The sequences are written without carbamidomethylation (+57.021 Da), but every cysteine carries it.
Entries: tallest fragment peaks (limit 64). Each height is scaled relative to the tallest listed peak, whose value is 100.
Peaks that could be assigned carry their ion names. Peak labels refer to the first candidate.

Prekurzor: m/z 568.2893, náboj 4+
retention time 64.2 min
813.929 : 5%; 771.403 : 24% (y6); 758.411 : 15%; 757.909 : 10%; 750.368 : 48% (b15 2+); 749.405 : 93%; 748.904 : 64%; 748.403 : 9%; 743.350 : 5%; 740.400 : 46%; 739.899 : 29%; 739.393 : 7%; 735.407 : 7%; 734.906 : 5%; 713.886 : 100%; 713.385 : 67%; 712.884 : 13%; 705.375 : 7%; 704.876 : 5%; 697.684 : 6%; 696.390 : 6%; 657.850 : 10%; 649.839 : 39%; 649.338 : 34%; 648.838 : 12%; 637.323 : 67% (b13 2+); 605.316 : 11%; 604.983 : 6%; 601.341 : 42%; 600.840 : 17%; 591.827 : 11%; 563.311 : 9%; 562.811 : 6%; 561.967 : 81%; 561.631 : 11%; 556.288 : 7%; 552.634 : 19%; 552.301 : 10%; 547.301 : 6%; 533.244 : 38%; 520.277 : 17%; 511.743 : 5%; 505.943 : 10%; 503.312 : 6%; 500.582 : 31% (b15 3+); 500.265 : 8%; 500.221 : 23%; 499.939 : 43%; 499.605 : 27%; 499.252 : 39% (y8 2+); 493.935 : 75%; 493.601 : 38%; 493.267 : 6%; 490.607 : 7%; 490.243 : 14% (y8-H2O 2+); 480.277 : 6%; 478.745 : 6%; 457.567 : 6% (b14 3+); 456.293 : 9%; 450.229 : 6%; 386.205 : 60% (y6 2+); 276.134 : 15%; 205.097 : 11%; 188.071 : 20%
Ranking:
#1 DGIAKACAKAMGVPEPELIHY [0.60]

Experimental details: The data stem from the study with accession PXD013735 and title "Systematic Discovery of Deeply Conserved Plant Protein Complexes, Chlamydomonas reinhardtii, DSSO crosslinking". Organism of origin: Chlamydomonas reinhardtii. The sample: run type: fraction series; strain: UTEX 90; material: whole-cell native extract; treatment: DSSO crosslinking (0.5 mM, 1 hour); extract: size exclusion chromatography fraction of native extract; fraction: SEC fraction 15. Enzyme used for proteolysis: chymotrypsin. Instrument used: Orbitrap Fusion Lumos. Fragmentation used: CID.